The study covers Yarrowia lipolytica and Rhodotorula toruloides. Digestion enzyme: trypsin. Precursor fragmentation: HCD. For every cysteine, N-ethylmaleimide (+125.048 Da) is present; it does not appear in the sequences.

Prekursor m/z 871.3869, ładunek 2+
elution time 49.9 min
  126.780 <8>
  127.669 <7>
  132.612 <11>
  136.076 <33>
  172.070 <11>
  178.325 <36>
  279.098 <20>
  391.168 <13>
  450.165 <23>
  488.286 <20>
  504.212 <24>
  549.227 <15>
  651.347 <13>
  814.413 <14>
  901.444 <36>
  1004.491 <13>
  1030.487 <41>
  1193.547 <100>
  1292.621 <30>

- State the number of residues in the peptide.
  It has 14 residues.

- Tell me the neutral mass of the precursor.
  The calculation (m/z − 1.00728) × 2 returns 1740.759 Da.

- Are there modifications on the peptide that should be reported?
  No, none.

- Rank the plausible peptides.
  YDGNVYESYYNQVK 99%

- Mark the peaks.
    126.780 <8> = none
  127.669 <7> = none
  132.612 <11> = none
  136.076 <33> = immonium Y
  172.070 <11> = int. GN
  178.325 <36> = none
  279.098 <20> = b(2)
  391.168 <13> = none
  450.165 <23> = b(4)
  488.286 <20> = y(4)
  504.212 <24> = none
  549.227 <15> = b(5)
  651.347 <13> = y(5)
  814.413 <14> = y(6)
  901.444 <36> = y(7)
  1004.491 <13> = none
  1030.487 <41> = y(8)
  1193.547 <100> = y(9)
  1292.621 <30> = y(10)

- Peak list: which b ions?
  b2, b4 and b5.

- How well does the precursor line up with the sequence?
  The m/z calculates to 871.3888, so the error is -2.2 ppm.